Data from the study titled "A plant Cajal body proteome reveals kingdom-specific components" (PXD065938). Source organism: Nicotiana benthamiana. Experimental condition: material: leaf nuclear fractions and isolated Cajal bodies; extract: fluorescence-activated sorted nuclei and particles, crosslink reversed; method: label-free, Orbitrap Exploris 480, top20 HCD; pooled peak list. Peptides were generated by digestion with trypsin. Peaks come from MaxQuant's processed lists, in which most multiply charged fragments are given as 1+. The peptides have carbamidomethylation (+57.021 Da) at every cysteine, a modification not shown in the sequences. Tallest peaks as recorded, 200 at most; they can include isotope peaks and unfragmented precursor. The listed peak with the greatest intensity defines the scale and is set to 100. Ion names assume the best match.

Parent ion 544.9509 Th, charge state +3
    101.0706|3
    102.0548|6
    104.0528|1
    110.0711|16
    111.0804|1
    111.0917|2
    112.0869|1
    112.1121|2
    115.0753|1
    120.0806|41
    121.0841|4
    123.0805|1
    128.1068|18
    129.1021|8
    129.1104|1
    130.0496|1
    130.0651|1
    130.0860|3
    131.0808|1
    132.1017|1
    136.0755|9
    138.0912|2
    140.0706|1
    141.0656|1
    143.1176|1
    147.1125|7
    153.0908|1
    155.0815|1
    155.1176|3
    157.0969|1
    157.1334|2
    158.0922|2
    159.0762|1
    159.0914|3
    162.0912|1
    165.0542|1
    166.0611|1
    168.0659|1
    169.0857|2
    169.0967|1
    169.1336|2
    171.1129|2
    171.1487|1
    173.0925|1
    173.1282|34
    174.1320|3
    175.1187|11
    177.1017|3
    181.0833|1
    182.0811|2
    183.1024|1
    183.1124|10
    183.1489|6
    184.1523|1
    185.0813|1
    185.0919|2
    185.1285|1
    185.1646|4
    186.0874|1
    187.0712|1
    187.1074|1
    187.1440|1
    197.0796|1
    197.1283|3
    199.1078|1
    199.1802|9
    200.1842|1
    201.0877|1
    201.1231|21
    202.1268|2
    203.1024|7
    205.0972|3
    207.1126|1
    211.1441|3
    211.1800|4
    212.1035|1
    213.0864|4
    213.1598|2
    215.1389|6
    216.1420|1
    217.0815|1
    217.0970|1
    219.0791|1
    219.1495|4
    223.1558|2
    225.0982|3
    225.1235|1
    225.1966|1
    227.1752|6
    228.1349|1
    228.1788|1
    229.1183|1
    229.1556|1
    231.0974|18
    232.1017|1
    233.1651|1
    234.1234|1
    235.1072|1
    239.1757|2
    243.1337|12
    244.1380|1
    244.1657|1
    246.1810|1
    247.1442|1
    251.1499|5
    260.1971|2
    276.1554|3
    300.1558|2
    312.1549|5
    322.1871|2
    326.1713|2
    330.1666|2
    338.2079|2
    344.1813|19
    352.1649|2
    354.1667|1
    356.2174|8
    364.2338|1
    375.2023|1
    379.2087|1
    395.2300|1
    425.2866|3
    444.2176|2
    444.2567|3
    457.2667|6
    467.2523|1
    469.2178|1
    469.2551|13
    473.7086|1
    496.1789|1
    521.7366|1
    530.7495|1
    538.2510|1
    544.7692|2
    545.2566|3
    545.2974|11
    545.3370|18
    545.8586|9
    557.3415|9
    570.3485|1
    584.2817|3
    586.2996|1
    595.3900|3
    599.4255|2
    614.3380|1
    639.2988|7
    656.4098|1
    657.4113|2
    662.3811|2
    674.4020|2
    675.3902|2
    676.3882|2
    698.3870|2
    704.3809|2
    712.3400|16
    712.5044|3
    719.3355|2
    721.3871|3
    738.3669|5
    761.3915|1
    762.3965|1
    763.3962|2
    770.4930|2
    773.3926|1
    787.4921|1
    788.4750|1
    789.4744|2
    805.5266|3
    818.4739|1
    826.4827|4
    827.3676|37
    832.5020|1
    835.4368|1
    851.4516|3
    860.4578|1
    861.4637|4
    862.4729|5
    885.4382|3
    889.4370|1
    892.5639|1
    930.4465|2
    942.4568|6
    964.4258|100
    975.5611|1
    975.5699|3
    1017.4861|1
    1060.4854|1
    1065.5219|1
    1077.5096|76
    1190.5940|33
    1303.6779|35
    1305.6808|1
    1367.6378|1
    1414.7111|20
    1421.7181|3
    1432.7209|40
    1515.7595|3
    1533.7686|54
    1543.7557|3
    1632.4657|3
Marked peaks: imm. Q (101.0706) | imm. E (102.0548) | imm. H (110.0711) | imm. R-NH3 (112.0869) | imm. F (120.0806) | imm. F isotope (121.0841) | y1-NH3 (158.0922) | a2 (173.1282) | a2 isotope (174.1320) | y1 (175.1187) | b2-H2O (183.1124) | internal LI-CO (199.1802) | internal LI-CO isotope (200.1842) | b2 (201.1231) | b2 isotope (202.1268) | internal TE-CO (203.1024) | internal TE-H2O (213.0864) | internal EL-CO (215.1389) | internal EL-CO isotope (216.1420) | internal LH-CO (223.1558) | internal EL-H2O (225.1235) | internal LI (227.1752) | internal LI isotope (228.1788) | internal TE (231.0974) | internal TE isotope (232.1017) | internal EL (243.1337) | internal EL isotope (244.1380) | internal LH (251.1499) | b3-H2O (312.1549) | y2 (322.1871) | internal TEL-H2O (326.1713) | b3 (330.1666) | internal ELI-H2O (338.2079) | internal TEL (344.1813) | internal ELI (356.2174) | internal ILH (364.2338) | internal TELI (457.2667) | y3 (469.2551) | y7-H2O 2+ (473.7086) | internal HDQD (496.1789) | y8-NH3 2+ (530.7495) | y4 (584.2817) | y5 (712.3400) | y6 (827.3676) | y7 (964.4258) | y8-NH3 (1060.4854) | y8 (1077.5096) | y9 (1190.5940) | y10 (1303.6779) | y11-H2O (1414.7111) | y11 (1432.7209) | y12-H2O (1515.7595) | y12 (1533.7686)
Suggested sequence: VTELILHDQDFFR
How sure: 99%
Next best: none in contention
Modifications: none | Monoisotopic mass: 1631.8308 Da | Backbone bonds with an ion: 12 of 12 | Precursor neutral mass: 1631.831 Da | Residues the ladder does not order: none